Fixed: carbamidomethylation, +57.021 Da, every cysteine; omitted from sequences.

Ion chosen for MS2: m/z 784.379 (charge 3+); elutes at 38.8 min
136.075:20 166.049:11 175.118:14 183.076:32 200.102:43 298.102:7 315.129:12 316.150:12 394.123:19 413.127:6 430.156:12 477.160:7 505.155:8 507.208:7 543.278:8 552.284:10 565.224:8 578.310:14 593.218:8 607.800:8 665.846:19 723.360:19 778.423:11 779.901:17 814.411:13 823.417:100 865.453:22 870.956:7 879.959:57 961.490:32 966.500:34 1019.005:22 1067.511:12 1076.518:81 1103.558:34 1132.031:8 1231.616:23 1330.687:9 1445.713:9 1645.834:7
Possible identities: {"AQDDYISLDVQHTSSISGMKR": 0.99}
Mods: none
Molecular formula: C98H159N29O36S
Theoretical neutral mass: 2350.1223 Da
Matched intensity: 97%
From protein: Intron Large complex component GCFC2 (GCFC2, P16383)
Species: Homo sapiens
Ions assigned: y15(2+) (823.417) | y19(2+) (1076.518) | y16(2+) (879.959) | b2 (200.102) | y10 (1103.558) | y9 (966.500) | y17(2+) (961.490) | b2-17 (183.076) | y11 (1231.616) | y18(2+) (1019.005) | y8 (865.453) | imm Y (136.075) | internal-DDY (394.123) | y13(2+) (723.360) | y12(2+) (665.846) | y14(2+) (779.901) | y1 (175.118) | y5 (578.310) | y15-18(2+) (814.411) | y19-18(2+) (1067.511) | b3 (315.129) | b4 (430.156) | internal-SLD (316.150) | y7 (778.423) | y10(2+) (552.284) | y13 (1445.713) | y12 (1330.687) | b5 (593.218) | y10-18(2+) (543.278) | a5 (565.224) | y11-17(2+) (607.800) | y20-17(2+) (1132.031) | internal-DDYI (507.208) | y16-18(2+) (870.956) | b3-17 (298.102) | y15 (1645.834) | b4-17 (413.127)

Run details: The sample was sourced from Homo sapiens. The sample was digested using trypsin. Fragmentation was carried out by HCD.